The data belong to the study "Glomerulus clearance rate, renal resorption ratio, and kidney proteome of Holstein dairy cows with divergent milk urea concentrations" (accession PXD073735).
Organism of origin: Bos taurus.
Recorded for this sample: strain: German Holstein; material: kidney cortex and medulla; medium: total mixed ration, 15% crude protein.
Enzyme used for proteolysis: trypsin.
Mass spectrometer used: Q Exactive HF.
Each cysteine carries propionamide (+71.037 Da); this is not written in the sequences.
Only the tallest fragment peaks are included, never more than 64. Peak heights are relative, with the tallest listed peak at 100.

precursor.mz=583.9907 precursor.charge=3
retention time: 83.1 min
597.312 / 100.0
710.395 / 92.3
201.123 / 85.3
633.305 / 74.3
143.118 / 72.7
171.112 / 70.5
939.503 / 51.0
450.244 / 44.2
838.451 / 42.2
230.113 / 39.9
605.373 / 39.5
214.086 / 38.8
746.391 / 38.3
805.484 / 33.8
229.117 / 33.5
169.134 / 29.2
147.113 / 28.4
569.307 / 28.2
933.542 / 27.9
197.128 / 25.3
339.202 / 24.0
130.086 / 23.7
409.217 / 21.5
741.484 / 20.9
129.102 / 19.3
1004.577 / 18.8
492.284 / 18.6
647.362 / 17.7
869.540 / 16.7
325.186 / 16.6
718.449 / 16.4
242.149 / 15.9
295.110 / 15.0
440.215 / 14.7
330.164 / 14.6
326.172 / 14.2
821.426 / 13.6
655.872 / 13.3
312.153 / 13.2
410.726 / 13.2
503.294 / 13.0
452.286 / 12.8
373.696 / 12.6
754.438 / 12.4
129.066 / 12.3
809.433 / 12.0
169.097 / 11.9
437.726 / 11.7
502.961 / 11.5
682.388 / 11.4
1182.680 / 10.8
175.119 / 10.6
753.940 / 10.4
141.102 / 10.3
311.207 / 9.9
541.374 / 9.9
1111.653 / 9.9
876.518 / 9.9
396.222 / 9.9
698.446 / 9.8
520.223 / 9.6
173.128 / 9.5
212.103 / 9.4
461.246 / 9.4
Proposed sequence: FM[Oxidation]PAGLIAGASLLM[Oxidation]VVK (almost certain)
Modifications: oxidation on M2 and oxidation on M14; Formula: C80H136N18O21S2; Explained intensity: 33%; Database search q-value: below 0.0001; Source protein: Transmembrane protein 14C (TMEM14C, Q3ZCI1); Residues: 87-103; Species: Bos taurus; Order not shown by the fragments: F1-M2, P3-G5
Annotated peaks: 129.102 (y(1)-H2O+), 130.086 (y(1)-NH3+), 147.113 (y(1)+), 173.128 (y(3)++), 242.149 (internal-AGL), 295.110 (b(2)+), 339.202 (internal-PAGL), 452.286 (internal-PAGLI), 492.284 (y(4)+), 520.223 (b(5)+), 541.374 (y(5)-CH4SO+), 569.307 (b(6)-CH4SO+), 605.373 (y(5)+), 633.305 (b(6)+), 682.388 (b(7)-CH4SO+), 718.449 (y(6)+), 741.484 (y(7)-CH4SO+), 746.391 (b(7)+), 805.484 (y(7)+), 869.540 (y(9)-CH4SO+), 876.518 (y(8)+), 933.542 (y(9)+), 1004.577 (y(10)+)
Probable second peptide in the scan: DLTQLFGFAR (2+), giving 175.119 (y(1)+), 229.117 (b(2)+), 330.164 (b(3)+), 450.244 (y(4)+), 597.312 (y(5)+), 710.395 (y(6)+), 838.451 (y(7)+), 939.503 (y(8)+)